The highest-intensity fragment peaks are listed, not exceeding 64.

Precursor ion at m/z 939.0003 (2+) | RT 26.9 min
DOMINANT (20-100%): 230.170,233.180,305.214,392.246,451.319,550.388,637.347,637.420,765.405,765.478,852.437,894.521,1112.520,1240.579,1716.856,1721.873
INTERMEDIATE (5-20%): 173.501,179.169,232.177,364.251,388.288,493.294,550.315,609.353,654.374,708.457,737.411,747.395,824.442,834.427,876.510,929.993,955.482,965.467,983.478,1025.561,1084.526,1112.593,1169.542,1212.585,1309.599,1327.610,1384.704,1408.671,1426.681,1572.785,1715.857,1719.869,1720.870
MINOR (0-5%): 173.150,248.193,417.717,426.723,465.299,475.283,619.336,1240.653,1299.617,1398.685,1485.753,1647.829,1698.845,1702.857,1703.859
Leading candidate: [+304.2071]-STGSQSMEGASVK[+304.2071] [99%]
Modified residues: a TMTpro tag on the N-terminus and a TMTpro tag on K13; Share of listed intensity explained: 76%; Bond coverage: 12 of 12; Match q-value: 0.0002; Observed mass: 1875.986 Da
Labelled peaks: 305.21 tag ion, 364.25 a1, 392.25 b1, 451.32 y1, 465.30 a2, 475.28 b2-H2O, 493.29 b2, 550.32 b3, 550.39 y2, 609.35 a4, 619.34 b4-H2O, 637.35 b4, 637.42 y3, 708.46 y4, 737.41 a5, 747.40 b5-H2O, 765.41 b5, 765.48 y5, 824.44 a6, 834.43 b6-H2O, 852.44 b6, 876.51 y6-H2O, 894.52 y6, 929.99 precursor-H2O(2+), 955.48 a7, 965.47 b7-H2O, 983.48 b7, 1025.56 y7, 1084.53 a8, 1112.52 b8, 1112.59 y8, 1169.54 b9, 1212.59 a10, 1240.58 b10, 1240.65 y9, 1299.62 a11, 1309.60 b11-H2O, 1327.61 b11, 1384.70 y11, 1398.69 a12, 1408.67 b12-H2O, 1426.68 b12, 1485.75 y12

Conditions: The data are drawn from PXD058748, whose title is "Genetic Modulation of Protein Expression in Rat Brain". The biological source of the sample is Rattus norvegicus. Sample details: material: whole brain. The digesting enzyme was trypsin. MS2 spectra: HCD, acquired on Orbitrap Fusion.